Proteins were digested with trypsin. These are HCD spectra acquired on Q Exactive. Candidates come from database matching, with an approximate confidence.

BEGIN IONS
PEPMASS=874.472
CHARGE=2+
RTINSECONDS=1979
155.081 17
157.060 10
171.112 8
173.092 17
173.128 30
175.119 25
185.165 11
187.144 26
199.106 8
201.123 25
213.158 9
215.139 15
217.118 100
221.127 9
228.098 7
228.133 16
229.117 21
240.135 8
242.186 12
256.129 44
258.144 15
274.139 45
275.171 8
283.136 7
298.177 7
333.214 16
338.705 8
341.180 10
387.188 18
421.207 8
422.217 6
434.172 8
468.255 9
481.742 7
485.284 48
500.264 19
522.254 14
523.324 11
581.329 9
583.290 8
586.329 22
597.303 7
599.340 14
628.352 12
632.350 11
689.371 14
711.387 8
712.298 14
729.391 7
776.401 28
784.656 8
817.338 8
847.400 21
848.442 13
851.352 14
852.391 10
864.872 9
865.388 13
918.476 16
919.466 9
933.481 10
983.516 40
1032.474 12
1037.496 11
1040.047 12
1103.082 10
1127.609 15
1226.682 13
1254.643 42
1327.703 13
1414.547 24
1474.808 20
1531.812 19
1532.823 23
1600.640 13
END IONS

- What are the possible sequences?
    VETGVLKPGM[Oxidation]VVTFGPT	very likely

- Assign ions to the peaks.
  217.118 y2
274.139 y3
421.207 y4
522.254 y5
229.117 b2
387.188 b4
599.340 b6
1127.609 b11
1226.682 b12
1474.808 b14
1531.812 b15
199.106 y2-H2O
256.129 y3-H2O
581.329 b6-H2O
729.391 b14-NH3(2+)
201.123 a2
240.135 int. TGV-H2O
258.144 int. TGV
1532.823 b15 isotope

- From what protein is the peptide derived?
  Elongation factor 1-alpha (P43643, Nicotiana tabacum), residues 255 to 271; number of other genes with the same peptide: 6.

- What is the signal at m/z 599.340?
  m/z 599.340 is assigned as b6, that is, the first 6 residues (VETGVL), charge 1+.